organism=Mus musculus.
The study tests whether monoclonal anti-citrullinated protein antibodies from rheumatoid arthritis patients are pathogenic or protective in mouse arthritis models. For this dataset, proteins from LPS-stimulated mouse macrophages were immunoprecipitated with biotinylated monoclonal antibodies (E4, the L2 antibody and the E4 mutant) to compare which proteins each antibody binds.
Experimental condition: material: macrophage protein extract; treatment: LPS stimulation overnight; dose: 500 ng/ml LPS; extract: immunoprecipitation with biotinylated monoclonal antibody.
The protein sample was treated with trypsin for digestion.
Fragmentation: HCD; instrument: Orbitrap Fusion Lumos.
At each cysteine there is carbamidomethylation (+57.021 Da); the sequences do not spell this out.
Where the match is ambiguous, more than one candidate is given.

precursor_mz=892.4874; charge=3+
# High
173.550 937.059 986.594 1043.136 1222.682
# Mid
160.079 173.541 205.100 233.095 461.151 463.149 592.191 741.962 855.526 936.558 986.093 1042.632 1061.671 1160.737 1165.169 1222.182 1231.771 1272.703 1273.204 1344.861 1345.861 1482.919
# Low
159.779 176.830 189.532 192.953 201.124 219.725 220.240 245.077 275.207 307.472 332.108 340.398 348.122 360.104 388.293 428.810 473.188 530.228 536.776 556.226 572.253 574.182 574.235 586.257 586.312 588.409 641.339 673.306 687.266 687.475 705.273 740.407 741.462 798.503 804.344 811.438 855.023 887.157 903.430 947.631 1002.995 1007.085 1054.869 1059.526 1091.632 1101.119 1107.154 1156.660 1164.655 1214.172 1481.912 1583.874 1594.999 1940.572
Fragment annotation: 205.100: a2, 233.095: b2, 275.207: y2, 332.108: internal TDD, 348.122: b3, 360.104: internal DDE, 388.293: y3, 461.151: internal TDDE, 463.149: b4, 473.188: internal DDEL, 574.182: b5-18, 588.409: y5, 592.191: b5, 687.266: b6-18, 687.475: y6, 705.273: b6, 741.462: y13^2+, 741.962: y13^2+ M+1, 804.344: b7, 855.023: y15^2+, 855.526: y15^2+ M+1, 936.558: y16^2+, 937.059: y16^2+ M+1, 947.631: y8, 986.093: y17^2+, 1042.632: y18^2+, 1061.671: y9, 1107.154: y19^2+, 1160.737: y10, 1222.182: y21^2+, 1231.771: y11, 1272.703: y22^2+, 1344.861: y12, 1345.861: y12 M+1, 1481.912: y13, 1482.919: y13 M+1, 1594.999: y14
Top candidate: MTDDELVYNIHLAVNFLVSLLKK
Confidence: 99%
Modified residues: none
Calculated monoisotopic mass: 2674.4404 Da
From protein: Large ribosomal subunit protein uL1 (Rpl10a, P53026)
Residues: 174-196
Protein's organism: Mus musculus